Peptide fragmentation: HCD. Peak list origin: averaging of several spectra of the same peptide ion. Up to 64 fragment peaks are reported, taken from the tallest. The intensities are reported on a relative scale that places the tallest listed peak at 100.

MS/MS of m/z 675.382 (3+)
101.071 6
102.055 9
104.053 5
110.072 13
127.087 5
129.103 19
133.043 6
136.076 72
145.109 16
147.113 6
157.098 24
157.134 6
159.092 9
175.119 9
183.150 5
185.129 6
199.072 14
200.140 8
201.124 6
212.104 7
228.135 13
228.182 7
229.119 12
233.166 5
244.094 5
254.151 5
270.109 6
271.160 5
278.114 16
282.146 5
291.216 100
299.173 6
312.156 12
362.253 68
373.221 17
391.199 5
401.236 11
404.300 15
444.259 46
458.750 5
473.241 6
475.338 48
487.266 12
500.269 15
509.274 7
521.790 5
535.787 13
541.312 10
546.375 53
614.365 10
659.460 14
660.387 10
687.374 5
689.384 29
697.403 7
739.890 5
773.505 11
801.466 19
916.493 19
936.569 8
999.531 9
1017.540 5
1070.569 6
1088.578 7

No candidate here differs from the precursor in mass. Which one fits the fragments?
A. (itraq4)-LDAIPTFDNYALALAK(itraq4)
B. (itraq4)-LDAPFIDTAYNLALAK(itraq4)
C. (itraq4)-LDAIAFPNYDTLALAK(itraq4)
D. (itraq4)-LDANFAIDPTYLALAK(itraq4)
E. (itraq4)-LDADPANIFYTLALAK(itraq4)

B: (itraq4)-LDAPFIDTAYNLALAK(itraq4).

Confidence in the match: 0.99
Marked peaks: y1 +K(itraq4) 291.216, y2 +A 362.253, y3 +L 475.338, y4 +A 546.375, y5 +L 659.460, y6 +N 773.505, y7 +Y 936.569, b2 +(itraq4)-LD 373.221, b3 +A 444.259, b4 +P 541.312, b6 +FI 801.466, b7 +D 916.493, b8 +T 1017.540, b9 +A 1088.578, b8-H2O 999.531, b9-H2O 1070.569, int. LA-CO 157.134, int. LA 185.129, int. NL-CO 200.140, int. ID-CO 201.124, int. NL 228.135, int. ID 229.119, int. YN 278.114, int. NLA 299.173, int. YNL 391.199, int. PFID 473.241, immonium Y 136.076, tag ion 145.109